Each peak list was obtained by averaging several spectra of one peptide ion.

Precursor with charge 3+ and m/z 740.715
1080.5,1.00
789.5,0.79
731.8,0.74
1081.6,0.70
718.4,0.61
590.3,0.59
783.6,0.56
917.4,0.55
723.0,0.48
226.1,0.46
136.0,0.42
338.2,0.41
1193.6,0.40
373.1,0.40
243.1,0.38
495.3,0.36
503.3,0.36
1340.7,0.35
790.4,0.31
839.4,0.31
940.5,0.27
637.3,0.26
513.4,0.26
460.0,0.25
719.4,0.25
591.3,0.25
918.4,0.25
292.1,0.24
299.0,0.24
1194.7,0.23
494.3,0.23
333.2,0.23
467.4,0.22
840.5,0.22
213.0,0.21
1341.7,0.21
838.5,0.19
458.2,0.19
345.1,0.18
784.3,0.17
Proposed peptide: Q(-17.03)LLETSPQFIYQAQSGLTGR
Probability correct: 99%
Modified residues: cyclisation to pyroglutamate on Q1 | Backbone bonds with an ion: 12 of 19 | Source protein: Membrane protein insertase YidC (yidC, P25714) | Protein positions: 98-117 | Protein's organism: Escherichia coli | Order not fixed by the main ion series: Q1-L3, T5-S6, P7-Q8, G16-L17, T18-R20
Annotation: 136.0 imm. Y, 333.2 y3, 338.2 b3, 467.4 b4, 503.3 y5, 590.3 y6, 591.3 y6 iso1, 637.3 b6-H2O, 718.4 y7, 719.4 y7 iso1, 783.6 y14++, 789.5 y8, 790.4 y8 iso1, 917.4 y9, 918.4 y9 iso1, 1080.5 y10, 1081.6 y10 iso1, 1193.6 y11, 1194.7 y11 iso1, 1340.7 y12, 1341.7 y12 iso1

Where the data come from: Organism: Escherichia coli. Fragmentation mode: HCD. Fragment tolerance: 0.5 m/z.